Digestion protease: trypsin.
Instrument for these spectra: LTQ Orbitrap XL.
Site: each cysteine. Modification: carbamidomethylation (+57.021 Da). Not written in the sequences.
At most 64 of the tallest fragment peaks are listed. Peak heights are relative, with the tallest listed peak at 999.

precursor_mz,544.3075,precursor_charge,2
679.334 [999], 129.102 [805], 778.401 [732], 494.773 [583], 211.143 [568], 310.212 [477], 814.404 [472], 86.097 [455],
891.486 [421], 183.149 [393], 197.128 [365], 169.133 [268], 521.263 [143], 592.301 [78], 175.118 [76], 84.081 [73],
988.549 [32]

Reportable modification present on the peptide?
No modification to report.

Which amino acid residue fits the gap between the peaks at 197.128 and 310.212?
The gap comes to 113.084. The residue that fits is leucine or isoleucine (L/I), residue mass 113.084.

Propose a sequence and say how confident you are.
  VPLVSATGSTR | very high

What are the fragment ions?
679.334 y7, 778.401 y8, 494.773 y10(2+), 211.143 int PL, 310.212 b3, 86.097 immonium L/I, 891.486 y9, 183.149 int PL-CO, 197.128 b2, 169.133 a2, 521.263 y5, 592.301 y6, 175.118 y1, 988.549 y10

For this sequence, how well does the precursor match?
Since the calculated m/z is 544.3089, the error works out to -2.6 ppm.

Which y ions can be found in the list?
y1, y5, y6, y7, y8, y9 and y10.